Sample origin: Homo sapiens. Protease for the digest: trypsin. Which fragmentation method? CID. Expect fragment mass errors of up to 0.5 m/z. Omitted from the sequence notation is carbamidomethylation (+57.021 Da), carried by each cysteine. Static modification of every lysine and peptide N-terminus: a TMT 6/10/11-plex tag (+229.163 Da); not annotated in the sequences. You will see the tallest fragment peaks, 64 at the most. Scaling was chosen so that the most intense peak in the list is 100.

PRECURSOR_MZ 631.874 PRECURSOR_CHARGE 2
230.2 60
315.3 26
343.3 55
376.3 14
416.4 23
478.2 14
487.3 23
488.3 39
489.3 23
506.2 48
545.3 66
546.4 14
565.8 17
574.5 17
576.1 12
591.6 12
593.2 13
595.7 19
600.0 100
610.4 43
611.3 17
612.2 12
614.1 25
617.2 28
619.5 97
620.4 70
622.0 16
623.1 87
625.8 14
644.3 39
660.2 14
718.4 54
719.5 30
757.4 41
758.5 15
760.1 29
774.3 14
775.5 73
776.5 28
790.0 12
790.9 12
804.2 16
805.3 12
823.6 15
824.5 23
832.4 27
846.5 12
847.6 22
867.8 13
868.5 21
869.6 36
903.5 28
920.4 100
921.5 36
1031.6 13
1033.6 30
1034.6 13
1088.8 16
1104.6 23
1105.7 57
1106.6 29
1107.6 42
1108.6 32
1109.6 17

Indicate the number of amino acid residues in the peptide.
Number of residues: 10.

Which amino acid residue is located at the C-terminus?
The residue is arginine (R).

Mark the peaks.
y5 = 488.3, y6 = 545.3, y7 = 644.3, y8 = 757.4, y9 = 920.4, b1 = 343.3, b2 = 506.2, b3 = 619.5, b4 = 718.4, b5 = 775.5, b6 = 832.4, b7 = 903.5, b8 = 1031.6, a1 = 315.3, a2 = 478.2, p-H2O^2+ = 623.1, y6 isotope = 546.4, b4 isotope = 719.5, y8 isotope = 758.5, b5 isotope = 776.5, y9 isotope = 921.5

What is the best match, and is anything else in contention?
LYLVGGAQGR
Match confidence: 0.99